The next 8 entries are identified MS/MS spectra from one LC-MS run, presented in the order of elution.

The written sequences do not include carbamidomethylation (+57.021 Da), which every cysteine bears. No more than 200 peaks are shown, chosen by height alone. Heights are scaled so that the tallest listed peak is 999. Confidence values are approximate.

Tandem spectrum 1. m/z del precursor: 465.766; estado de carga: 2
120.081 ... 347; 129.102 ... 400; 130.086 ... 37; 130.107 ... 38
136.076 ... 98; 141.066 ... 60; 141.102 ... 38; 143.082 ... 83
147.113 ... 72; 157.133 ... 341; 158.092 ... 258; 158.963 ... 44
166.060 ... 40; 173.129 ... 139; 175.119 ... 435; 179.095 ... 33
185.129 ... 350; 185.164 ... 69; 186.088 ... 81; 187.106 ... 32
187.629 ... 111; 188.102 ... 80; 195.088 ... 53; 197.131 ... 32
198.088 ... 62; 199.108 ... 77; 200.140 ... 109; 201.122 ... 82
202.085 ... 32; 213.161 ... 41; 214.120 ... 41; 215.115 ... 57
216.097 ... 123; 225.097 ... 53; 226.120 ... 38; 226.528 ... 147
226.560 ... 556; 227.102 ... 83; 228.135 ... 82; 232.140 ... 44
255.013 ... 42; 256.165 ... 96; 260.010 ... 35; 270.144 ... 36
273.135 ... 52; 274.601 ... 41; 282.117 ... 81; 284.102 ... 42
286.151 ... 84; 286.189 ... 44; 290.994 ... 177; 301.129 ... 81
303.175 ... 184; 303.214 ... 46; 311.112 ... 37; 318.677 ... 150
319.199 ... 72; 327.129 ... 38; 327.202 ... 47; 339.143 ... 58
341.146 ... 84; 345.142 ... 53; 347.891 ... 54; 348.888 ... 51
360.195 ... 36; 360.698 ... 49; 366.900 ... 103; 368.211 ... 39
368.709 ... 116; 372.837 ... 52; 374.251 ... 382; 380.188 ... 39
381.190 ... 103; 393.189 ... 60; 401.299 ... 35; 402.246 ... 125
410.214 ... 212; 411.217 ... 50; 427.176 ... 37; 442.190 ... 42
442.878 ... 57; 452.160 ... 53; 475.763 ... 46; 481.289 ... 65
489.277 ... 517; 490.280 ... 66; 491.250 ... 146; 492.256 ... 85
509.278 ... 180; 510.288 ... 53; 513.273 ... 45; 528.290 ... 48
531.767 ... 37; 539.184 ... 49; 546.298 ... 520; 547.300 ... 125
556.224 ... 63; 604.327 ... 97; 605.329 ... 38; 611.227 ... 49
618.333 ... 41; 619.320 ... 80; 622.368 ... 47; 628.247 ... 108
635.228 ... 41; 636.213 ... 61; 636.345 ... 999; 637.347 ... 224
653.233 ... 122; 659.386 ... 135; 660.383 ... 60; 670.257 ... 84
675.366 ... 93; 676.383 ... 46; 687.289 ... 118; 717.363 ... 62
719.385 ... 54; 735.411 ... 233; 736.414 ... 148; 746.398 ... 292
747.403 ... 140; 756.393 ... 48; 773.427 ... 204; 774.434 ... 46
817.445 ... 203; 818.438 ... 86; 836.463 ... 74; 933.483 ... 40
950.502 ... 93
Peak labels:
* 129.102 = y1-18
* 185.129 = b2
* 157.133 = a2
* 746.398 = y8
* 817.445 = y9
* 491.250 = y5
* 747.403 = y8 M+1
* 200.140 = y2-18
* 604.327 = y6
* 256.165 = b3
* 675.366 = y7
* 492.256 = y5 M+1
* 201.122 = y2-17
* 319.199 = y3
* 147.113 = y1
* 327.202 = b4
* 605.329 = y6 M+1
* 130.107 = y1-18 M+1
* 130.086 = y1-17
What it could be:
1. IAAALGDTAK (good, 90%)
Probably mixed in: KSGHVINLGSVAGR/3 at m/z 465.60, with y1 175.119, y2 232.140, y3 303.175, y4 402.246, b4 410.214, y5 489.277, y6 546.298, b6 622.368, y7 659.386, b7 736.414, y8 773.427

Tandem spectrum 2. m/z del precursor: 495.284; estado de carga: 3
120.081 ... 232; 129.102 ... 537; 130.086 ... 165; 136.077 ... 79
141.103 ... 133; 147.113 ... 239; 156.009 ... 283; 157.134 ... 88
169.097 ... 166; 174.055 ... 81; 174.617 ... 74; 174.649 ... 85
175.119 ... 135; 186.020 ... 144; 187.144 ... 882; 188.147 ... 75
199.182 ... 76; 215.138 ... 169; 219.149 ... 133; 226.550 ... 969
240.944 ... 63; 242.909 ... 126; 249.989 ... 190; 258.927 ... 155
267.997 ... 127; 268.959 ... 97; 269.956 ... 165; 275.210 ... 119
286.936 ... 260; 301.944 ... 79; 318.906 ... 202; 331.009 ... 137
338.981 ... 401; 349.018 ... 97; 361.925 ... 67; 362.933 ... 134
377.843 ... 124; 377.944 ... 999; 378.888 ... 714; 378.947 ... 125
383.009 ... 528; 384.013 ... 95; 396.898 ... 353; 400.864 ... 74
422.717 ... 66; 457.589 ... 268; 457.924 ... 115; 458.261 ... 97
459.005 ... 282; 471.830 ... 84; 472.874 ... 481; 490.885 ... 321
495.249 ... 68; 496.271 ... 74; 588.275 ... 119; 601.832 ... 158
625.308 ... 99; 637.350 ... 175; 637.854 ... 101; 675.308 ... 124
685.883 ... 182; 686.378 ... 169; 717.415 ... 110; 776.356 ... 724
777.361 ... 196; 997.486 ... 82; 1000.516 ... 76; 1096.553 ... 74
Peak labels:
* 129.102 = y1-18
* 457.589 = y12^3
* 147.113 = y1
* 685.883 = y12^2
* 637.350 = y11^2
* 130.086 = y1-17
* 601.832 = y10^2
* 275.210 = y2
* 457.924 = y12^3 M+1
* 717.415 = y6
* 637.854 = y11^2 M+1
* 458.261 = y12^3 M+2
What it could be:
1. LPALEDKDEVVKK (good, 90%)

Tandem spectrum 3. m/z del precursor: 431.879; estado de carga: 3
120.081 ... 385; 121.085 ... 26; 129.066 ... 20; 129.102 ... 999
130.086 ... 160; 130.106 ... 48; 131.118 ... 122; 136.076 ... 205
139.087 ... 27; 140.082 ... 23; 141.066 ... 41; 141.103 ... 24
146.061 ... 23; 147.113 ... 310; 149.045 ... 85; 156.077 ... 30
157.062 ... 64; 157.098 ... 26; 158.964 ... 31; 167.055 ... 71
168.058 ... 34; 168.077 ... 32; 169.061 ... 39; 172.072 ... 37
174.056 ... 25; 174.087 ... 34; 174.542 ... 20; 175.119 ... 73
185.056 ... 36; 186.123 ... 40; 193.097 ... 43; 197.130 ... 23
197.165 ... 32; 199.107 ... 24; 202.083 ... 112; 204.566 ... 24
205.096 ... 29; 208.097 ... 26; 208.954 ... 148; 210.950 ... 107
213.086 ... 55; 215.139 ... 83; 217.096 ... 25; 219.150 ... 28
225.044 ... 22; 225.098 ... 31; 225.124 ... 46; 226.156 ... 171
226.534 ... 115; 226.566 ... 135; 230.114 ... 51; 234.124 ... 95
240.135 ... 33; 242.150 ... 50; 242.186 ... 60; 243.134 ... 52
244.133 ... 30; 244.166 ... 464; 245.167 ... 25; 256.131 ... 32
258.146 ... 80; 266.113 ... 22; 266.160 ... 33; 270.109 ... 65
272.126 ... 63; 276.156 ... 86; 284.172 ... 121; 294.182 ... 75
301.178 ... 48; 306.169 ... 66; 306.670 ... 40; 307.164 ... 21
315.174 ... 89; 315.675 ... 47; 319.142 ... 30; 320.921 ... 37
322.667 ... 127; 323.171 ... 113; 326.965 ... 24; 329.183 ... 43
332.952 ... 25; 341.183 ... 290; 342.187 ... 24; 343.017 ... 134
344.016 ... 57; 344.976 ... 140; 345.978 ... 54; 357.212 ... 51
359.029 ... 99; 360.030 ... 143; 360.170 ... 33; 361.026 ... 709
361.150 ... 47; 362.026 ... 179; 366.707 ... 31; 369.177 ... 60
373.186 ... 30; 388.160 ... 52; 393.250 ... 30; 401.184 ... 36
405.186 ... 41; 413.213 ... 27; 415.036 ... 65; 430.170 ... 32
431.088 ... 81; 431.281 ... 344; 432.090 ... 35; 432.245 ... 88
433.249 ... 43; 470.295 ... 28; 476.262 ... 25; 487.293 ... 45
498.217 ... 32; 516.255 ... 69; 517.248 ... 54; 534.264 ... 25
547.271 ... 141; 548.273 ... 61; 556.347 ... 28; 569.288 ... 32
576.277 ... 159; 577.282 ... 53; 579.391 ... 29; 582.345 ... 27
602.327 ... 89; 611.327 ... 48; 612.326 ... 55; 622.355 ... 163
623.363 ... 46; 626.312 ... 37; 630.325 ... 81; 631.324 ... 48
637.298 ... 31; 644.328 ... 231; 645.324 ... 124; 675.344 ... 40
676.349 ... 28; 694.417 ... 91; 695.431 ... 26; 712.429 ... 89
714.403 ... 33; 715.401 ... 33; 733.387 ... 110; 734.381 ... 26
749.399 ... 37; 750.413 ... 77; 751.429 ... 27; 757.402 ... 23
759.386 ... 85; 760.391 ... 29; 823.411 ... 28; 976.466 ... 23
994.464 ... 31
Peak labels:
* 129.102 = y1-18
* 120.081 = Imm-F
* 147.113 = y1
* 136.076 = Imm-Y
* 130.086 = y1-17
* 576.277 = y4
* 284.172 = y2
* 202.083 = b2
* 577.282 = y4 M+1
* 130.106 = y1-18 M+1
* 675.344 = y5
* 185.056 = b2-17
* 174.087 = a2
* 266.160 = y2-18
* 676.349 = y5 M+1
* 413.213 = y3
* 121.085 = Imm-F M+1
What it could be:
1. SNVGNFVYEHK (good, 95%)

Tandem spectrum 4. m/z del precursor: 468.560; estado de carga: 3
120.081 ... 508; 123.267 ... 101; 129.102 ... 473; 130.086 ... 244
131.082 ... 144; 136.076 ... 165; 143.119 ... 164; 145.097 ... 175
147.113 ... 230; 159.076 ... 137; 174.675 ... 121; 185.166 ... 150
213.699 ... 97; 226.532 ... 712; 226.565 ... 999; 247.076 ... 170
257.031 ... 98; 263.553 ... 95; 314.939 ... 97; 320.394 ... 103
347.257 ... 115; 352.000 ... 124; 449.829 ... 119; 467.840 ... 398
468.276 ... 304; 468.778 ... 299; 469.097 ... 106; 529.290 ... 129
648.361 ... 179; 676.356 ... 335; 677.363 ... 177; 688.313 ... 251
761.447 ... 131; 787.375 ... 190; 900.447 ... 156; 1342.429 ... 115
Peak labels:
* 129.102 = y1-18
* 688.313 = y6
* 130.086 = y1-17
* 147.113 = y1
* 787.375 = y7
* 131.082 = a2
* 159.076 = b2
What it could be:
1. ASDMVLVDMHTGK (good, 90%)

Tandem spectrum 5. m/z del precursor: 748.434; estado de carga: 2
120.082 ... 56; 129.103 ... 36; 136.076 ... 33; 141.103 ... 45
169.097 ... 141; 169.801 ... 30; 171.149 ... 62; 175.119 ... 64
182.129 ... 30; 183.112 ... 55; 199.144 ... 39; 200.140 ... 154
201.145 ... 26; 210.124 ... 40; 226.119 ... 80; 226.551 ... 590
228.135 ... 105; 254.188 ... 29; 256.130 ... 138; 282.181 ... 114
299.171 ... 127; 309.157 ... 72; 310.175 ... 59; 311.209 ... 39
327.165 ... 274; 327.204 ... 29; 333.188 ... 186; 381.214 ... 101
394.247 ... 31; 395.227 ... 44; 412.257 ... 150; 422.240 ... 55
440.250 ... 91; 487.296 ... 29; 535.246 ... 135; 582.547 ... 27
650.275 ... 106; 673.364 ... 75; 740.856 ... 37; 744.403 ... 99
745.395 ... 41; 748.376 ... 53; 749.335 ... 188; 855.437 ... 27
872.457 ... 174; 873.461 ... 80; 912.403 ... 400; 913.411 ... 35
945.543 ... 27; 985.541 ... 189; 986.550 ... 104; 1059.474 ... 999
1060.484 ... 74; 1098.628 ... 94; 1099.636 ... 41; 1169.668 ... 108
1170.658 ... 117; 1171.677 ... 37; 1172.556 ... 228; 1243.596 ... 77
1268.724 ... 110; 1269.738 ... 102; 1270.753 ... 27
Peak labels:
* 985.541 = y9
* 872.457 = y8
* 200.140 = a2
* 1268.724 = y12
* 1169.668 = y11
* 228.135 = b2
* 986.550 = y9 M+1
* 1269.738 = y12 M+1
* 381.214 = b4-17
* 744.403 = y7
* 1098.628 = y10
* 873.461 = y8 M+1
* 673.364 = y6
* 175.119 = y1
* 310.175 = b3-17
* 1099.636 = y10 M+1
* 210.124 = b2-18
* 487.296 = y4
* 327.204 = b3
* 855.437 = y8-17
* 201.145 = a2 M+1
What it could be:
1. QVVALIQAGEIQAR (firm, 99%)

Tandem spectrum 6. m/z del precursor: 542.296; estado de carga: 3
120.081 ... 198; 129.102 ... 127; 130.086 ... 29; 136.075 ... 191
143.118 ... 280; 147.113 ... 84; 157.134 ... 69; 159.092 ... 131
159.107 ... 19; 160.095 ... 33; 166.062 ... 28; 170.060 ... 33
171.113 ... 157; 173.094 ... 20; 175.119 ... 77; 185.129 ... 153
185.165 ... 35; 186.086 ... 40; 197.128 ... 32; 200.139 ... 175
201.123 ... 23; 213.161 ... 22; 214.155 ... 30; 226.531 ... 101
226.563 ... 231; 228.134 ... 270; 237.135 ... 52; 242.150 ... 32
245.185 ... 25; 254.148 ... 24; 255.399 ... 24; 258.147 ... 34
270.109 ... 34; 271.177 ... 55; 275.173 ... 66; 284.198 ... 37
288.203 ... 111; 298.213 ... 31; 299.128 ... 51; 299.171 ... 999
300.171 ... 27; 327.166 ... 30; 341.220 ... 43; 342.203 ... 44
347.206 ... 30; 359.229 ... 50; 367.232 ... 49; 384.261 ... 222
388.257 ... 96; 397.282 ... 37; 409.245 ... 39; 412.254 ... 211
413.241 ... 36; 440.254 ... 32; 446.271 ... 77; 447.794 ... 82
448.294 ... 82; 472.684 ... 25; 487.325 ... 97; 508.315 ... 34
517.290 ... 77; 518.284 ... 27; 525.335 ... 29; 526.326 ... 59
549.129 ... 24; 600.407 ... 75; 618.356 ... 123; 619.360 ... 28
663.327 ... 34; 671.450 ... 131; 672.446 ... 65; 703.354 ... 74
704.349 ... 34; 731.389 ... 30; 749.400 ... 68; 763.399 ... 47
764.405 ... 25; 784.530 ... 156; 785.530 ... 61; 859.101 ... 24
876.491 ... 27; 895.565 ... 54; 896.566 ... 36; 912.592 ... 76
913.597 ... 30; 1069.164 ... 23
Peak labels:
* 136.075 = Imm-Y
* 200.139 = b2
* 618.356 = y6
* 446.271 = y4
* 175.119 = y1
* 749.400 = y7
* 763.399 = b7
* 347.206 = y3
* 731.389 = y7-18
* 619.360 = y6 M+1
* 876.491 = b8
* 764.405 = b7 M+1
What it could be:
1. AKDTAIYIMTAVATR (good, 90%)
Probably mixed in: AVQLALVLQK/2 at m/z 541.85, with y1 147.113, b2 171.113, y2 275.173, b3 299.171, y3 388.257, b4 412.254, y4 487.325, y5 600.407, y6 671.450, y7 784.530, y8 912.592

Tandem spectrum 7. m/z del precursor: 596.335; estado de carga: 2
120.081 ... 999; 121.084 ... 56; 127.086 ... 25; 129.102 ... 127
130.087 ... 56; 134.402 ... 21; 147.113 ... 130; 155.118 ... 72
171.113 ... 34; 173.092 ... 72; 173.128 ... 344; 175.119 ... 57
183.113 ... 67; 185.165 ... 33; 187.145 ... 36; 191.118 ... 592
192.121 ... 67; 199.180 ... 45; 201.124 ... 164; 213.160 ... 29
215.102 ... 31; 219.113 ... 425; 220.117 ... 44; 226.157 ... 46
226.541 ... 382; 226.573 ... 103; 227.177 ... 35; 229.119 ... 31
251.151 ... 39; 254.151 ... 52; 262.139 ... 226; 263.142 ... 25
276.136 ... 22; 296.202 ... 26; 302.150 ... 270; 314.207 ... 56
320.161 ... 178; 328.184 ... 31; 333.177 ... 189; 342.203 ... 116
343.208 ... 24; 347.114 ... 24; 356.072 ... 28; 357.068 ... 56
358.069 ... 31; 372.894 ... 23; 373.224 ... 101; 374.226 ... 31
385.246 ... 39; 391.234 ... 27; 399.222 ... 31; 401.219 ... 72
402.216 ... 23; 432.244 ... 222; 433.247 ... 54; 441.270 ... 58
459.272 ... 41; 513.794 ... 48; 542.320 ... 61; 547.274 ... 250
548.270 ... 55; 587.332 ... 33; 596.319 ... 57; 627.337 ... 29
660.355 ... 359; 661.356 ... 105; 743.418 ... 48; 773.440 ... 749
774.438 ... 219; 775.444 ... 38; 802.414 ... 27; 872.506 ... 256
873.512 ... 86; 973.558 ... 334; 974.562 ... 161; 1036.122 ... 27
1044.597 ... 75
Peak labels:
* 120.081 = Imm-F
* 773.440 = y7
* 191.118 = a2
* 219.113 = b2
* 660.355 = y6
* 173.128 = internal TV-28
* 973.558 = y9
* 302.150 = b3-18
* 872.506 = y8
* 547.274 = y5
* 262.139 = y2
* 432.244 = y4
* 774.438 = y7 M+1
* 333.177 = y3
* 320.161 = b3
* 201.124 = internal TV
* 974.562 = y9 M+1
* 147.113 = y1
* 129.102 = y1-18
* 342.203 = internal LLD
* 661.356 = y6 M+1
* 873.512 = y8 M+1
* 1044.597 = y10
* 173.092 = internal AT
* 401.219 = b4-18
* 192.121 = a2 M+1
* 183.113 = internal TV-18
* 441.270 = internal VLLD
* 314.207 = internal TVL
* 130.087 = y1-17
* 121.084 = Imm-F M+1
* 433.247 = y4 M+1
* 513.794 = y10-18^2
* 199.180 = internal LL-28
* 220.117 = b2 M+1
* 385.246 = internal ATVL
* 775.444 = y7 M+2
* 227.177 = internal LL
* 171.113 = internal VA
* 185.165 = internal VL-28
* 587.332 = parent-18^2
* 215.102 = internal DV
* 229.119 = internal LD
* 399.222 = internal LDVA
* 328.184 = internal LDV
* 213.160 = internal VL
* 263.142 = y2 M+1
* 343.208 = internal LLD M+1
What it could be:
1. FATVLLDVADK (firm, 99%)

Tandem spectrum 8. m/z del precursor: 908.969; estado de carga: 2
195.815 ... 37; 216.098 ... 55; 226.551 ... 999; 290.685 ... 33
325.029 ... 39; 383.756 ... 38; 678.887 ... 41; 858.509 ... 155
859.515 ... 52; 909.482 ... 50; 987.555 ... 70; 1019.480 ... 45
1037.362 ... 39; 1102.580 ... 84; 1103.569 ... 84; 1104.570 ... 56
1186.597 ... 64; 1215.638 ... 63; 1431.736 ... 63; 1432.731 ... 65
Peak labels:
* 858.509 = y8
* 1102.580 = y10
* 987.555 = y9
* 1432.731 = y13 M+1
* 1431.736 = y13
* 216.098 = b2
* 859.515 = y8 M+1
What it could be:
1. NTGLDTLDEPITTTIGR (good, 90%)

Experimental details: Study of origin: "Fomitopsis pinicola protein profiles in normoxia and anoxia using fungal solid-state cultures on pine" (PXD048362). Source species: Fomitopsis pinicola. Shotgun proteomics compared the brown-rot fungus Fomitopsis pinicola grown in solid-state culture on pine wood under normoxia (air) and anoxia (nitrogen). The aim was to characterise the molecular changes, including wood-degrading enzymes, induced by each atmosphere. enzyme=trypsin. Mass spectrometer used: Orbitrap Exploris 480.